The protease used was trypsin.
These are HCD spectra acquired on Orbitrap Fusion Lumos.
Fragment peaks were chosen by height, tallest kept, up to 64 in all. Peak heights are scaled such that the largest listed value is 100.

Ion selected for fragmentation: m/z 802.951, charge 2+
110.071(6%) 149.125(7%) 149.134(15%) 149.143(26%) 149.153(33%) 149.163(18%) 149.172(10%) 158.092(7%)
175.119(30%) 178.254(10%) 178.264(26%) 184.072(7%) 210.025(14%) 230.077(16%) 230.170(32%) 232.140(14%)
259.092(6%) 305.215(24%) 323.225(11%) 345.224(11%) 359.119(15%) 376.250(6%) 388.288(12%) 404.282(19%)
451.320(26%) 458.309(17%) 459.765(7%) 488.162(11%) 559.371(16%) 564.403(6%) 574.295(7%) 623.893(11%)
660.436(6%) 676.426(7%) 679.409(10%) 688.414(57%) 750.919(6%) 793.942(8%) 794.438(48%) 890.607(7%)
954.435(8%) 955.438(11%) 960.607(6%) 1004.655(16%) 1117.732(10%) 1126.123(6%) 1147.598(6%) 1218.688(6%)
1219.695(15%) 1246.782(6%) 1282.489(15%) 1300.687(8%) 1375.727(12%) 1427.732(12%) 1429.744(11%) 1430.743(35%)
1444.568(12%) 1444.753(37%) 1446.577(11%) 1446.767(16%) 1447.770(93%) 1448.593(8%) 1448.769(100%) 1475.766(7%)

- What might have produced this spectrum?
  NDEELNK[TMTpro]LLGR - 0.99

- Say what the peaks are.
  * 688.414 = y9 2+
* 794.438 = prec-NH3 2+
* 175.119 = y1
* 305.215 = tag ion
* 458.309 = y4
* 1004.655 = y6
* 230.077 = b2
* 559.371 = y7 2+
* 359.119 = b3
* 232.140 = y2
* 488.162 = b4
* 345.224 = y3
* 623.893 = y8 2+
* 1117.732 = y7
* 679.409 = y9-H2O 2+
* 793.942 = prec-H2O 2+
* 158.092 = y1-NH3
* 574.295 = b7 2+
* 890.607 = y5
* 1246.782 = y8
* 1147.598 = b7
* 660.436 = internal LNK[TMTpro]

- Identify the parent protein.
  Histone H2A type 1-B (H2ac4, C0HKE1), residues 90 to 100; it is shared, with other genes numbering 6.

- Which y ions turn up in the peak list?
  y1, y2, y3, y4, y5, y6, y7, y8 and y9.

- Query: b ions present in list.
  b2, b3, b4 and b7.